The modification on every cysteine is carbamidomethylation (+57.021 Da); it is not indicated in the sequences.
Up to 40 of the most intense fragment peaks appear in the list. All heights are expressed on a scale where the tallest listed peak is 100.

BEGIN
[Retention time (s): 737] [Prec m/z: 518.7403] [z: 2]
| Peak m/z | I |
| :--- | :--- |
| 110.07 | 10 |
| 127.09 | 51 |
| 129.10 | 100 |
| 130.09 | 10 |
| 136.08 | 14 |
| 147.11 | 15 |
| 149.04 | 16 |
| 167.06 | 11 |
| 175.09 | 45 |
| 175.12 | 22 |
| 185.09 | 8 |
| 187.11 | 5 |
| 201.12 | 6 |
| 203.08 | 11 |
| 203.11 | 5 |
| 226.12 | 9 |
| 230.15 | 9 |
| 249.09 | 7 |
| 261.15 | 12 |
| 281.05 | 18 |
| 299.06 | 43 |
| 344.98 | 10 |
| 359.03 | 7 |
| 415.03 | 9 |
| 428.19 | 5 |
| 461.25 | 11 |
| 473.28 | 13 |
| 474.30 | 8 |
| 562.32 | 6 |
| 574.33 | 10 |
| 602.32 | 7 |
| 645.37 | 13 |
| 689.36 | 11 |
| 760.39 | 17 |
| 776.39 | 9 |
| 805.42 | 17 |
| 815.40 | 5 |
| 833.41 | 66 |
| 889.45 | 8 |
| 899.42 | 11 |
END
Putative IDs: {"M[+15.9949]EDALNATR": "very likely, 90%"}
Molecular formula: C40H69N13O17S
Theoretical neutral mass: 1035.4655 Da
Explained intensity: 12%
Peaks accounted for: y1 175.12 | a2 249.09 | y4 461.25 | y5 574.33 | y6 645.37 | y7 760.39

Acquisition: Conditions of this sample: organism: human gut metagenome; material: feces (ex vivo cultured gut microbiota). Protein cleavage by trypsin. Run on Orbitrap Exploris 480, fragmented with HCD.